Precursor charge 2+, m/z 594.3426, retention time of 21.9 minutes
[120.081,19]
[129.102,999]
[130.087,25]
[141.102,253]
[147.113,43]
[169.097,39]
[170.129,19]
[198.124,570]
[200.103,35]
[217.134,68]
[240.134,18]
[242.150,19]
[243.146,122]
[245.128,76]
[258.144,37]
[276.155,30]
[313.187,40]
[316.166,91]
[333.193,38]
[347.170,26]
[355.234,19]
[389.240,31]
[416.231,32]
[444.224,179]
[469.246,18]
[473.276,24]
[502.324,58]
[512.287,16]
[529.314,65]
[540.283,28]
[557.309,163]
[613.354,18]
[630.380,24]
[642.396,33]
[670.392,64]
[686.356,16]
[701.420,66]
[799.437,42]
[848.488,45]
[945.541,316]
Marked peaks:
m/z 147.113: y(1)+ +K
m/z 276.155: y(2)+ +E
m/z 389.240: y(3)+ +L
m/z 502.324: y(4)+ +L
m/z 630.380: y(5)+ +Q
m/z 701.420: y(6)+ +A
m/z 848.488: y(7)+ +F
m/z 945.541: y(8)+ +P
m/z 473.276: y(8)++
m/z 243.146: b(2)+ +[Carbamidomethyl]-GK
m/z 686.356: b(6)+
m/z 129.102: y(1)-H2O+
m/z 130.087: y(1)-NH3+
m/z 258.144: y(2)-H2O+
m/z 613.354: y(5)-NH3+
m/z 416.231: y(7)-NH3++
m/z 512.287: b(9)-H2O++
m/z 313.187: internal AQL
m/z 316.166: internal PFA
m/z 347.170: internal FAQ
m/z 355.234: internal QLL
m/z 444.224: internal PFAQ
m/z 557.309: internal PFAQL
m/z 670.392: internal PFAQLL
m/z 120.081: immonium F
Best hit: [Carbamidomethyl]-GKPFAQLLEK (confidence 70%); alternatively anything else (confidence 30%)
Observed mass: 1186.671 Da

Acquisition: Taxon: Methylomonas sp. Cell lysate proteins (100 µg) in TEAB reduced with DTT, alkylated with IAA, trypsin-digested, desalted on Oasis HLB; nanoLC on PepMap C18 50 cm, 130 min gradient; Q Exactive Plus positive mode, data-dependent top 12. Sample details: strain: DH-1; material: cells; medium: nitrate mineral salts medium with 20% methane. The digest was prepared with trypsin. Instrument and fragmentation method: Q Exactive Plus, HCD.